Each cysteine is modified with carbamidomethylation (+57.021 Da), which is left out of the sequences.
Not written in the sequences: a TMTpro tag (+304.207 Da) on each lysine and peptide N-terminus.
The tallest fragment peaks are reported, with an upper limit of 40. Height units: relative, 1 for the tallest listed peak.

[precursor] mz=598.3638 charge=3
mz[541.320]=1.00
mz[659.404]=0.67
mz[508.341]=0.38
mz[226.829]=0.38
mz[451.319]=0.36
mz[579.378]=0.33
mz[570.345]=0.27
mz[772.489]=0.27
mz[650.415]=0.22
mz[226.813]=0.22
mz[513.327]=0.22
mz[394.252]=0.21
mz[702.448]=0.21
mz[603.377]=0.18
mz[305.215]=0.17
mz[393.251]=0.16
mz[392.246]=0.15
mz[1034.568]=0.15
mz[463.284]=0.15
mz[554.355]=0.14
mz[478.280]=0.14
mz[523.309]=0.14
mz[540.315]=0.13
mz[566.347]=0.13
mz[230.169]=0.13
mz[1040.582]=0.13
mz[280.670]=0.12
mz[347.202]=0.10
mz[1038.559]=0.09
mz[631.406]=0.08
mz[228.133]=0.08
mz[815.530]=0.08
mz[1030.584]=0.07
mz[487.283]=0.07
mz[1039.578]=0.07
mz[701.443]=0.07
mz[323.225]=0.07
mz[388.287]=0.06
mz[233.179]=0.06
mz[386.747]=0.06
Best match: GTPVLNSGLAAGK, probability 99%
Modifications: only the fixed ones
Molecular formula: C67[13C]14H139N17[15N]4O23
Calculated monoisotopic mass: 1792.0704 Da
Precursor mass error: -0.5 ppm
Cleavages seen: 8 of 12
From protein: Cell wall surface anchor family protein (Bd2133, Q6ML84)
Position in protein: 240-252
Species: Bdellovibrio bacteriovorus
Observed mass: 1792.070 Da
Identified fragments: 451.319 = y1; 508.341 = y2; 579.378 = y3; 650.415 = y4; 463.284 = b2; 659.404 = b4; 772.489 = b5; 1030.584 = b8; 631.406 = a4; 305.215 = tag ion

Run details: Species of origin: Bdellovibrio bacteriovorus HD100. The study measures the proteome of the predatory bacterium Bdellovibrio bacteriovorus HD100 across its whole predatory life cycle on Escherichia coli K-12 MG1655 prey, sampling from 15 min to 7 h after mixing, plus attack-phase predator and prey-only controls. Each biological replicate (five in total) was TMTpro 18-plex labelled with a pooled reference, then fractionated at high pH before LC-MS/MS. Sample conditions: strain: HD100 and K-12 MG1655; material: cell pellet; genotype: wild type; medium: Ca/HEPES buffer. For digestion, trypsin was used. Spectra from Orbitrap Fusion Lumos.